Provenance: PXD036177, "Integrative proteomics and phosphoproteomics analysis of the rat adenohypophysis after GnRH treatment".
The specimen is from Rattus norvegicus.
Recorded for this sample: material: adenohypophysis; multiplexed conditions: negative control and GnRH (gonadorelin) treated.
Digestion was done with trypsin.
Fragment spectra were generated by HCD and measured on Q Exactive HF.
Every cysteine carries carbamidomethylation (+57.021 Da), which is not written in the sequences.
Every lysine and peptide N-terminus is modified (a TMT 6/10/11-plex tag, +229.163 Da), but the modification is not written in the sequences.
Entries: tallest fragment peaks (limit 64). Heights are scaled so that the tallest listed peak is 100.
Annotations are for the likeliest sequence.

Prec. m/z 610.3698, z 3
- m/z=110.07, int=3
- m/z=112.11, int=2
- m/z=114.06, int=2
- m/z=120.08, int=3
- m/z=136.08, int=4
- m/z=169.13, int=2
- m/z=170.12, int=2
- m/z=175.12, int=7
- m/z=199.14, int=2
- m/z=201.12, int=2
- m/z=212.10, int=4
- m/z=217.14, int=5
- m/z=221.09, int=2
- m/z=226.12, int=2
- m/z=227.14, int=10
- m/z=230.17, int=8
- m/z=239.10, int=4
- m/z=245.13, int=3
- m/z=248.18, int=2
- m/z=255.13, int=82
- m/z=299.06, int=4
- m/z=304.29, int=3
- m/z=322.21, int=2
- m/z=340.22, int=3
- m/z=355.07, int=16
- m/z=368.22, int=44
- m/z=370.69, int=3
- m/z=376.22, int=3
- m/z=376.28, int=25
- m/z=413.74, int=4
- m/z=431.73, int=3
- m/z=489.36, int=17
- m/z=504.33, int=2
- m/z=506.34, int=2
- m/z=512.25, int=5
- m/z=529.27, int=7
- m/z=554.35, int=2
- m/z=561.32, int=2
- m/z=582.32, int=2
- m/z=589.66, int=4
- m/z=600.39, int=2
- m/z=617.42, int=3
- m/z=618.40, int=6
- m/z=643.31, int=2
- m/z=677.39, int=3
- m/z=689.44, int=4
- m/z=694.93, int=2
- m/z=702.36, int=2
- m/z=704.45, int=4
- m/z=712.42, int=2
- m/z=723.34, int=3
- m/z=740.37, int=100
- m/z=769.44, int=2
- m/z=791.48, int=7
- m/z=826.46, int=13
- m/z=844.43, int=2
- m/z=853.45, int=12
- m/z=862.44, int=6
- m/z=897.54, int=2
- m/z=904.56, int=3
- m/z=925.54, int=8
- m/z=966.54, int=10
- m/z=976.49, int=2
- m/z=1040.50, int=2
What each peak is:
mz,ion
376.28,y1 +K
489.36,y2 +I
617.42,y3 +Q
704.45,y4 +S
791.48,y5 +S
904.56,y6 +L
554.35,b4
712.42,b6 +GT
769.44,b7 +G
826.46,b8 +G
925.54,b9 +V
600.39,y3-NH3
897.54,a9
230.17,whole tag
First choice: GGPLGTGGVLSSQIK (0.99)
Chemical formula: C75[13C]8H143N19[15N]2O24; Error: +2.8 ppm; Source protein: Intraflagellar transport 74 homolog (Chlamydomonas) (Ift74, F7FIM8); Position in protein: 52-66; Organism: Rattus norvegicus